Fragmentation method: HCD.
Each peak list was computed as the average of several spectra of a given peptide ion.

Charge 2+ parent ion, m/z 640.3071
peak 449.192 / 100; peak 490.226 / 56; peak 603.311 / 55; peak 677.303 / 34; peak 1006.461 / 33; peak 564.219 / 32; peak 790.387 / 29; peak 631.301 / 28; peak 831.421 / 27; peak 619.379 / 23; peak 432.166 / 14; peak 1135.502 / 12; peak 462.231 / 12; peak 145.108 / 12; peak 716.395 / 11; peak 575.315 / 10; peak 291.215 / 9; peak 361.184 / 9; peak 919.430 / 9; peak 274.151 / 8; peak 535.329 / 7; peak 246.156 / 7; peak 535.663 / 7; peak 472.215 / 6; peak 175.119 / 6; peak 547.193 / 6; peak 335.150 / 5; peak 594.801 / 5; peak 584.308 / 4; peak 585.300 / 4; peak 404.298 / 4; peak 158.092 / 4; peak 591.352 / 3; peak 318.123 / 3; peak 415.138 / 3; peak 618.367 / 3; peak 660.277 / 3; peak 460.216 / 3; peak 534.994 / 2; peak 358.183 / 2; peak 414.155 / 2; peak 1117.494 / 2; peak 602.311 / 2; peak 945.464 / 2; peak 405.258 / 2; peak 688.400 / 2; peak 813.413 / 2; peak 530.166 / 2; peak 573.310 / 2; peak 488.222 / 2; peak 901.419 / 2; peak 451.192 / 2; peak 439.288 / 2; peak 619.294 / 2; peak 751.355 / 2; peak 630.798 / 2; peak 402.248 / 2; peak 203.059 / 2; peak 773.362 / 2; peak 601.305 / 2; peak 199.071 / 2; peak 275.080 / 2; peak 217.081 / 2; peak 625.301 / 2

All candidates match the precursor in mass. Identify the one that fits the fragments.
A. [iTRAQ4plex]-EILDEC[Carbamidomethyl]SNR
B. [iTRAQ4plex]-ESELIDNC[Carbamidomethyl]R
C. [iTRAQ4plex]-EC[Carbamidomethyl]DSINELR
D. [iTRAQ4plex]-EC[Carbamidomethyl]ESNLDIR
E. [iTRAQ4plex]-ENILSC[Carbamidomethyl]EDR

The peptide is [iTRAQ4plex]-ESELIDNC[Carbamidomethyl]R (B).

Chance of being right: 99%
Fragment ions: tag ion 145.108, y1-NH3 158.092, y1 175.119, int. SE-H2O 199.071, int. SE 217.081, a1 246.156, b1 274.151, int. NC[Carbamidomethyl] 275.080, y2-NH3 318.123, y2 335.150, b2 361.184, y3-NH3 432.166, y3 449.192, y7++ 460.216, a3 462.231, b3-H2O 472.215, b3 490.226, y4-NH3 547.193, y4 564.219, a4 575.315, b4-H2O 585.300, b4 603.311, precursor-H2O++ 631.301, y5-NH3 660.277, y5 677.303, a5 688.400, b5 716.395, y6-NH3 773.362, y6 790.387, b6-H2O 813.413, b6 831.421, y7-H2O 901.419, y7 919.430, b7 945.464, y8 1006.461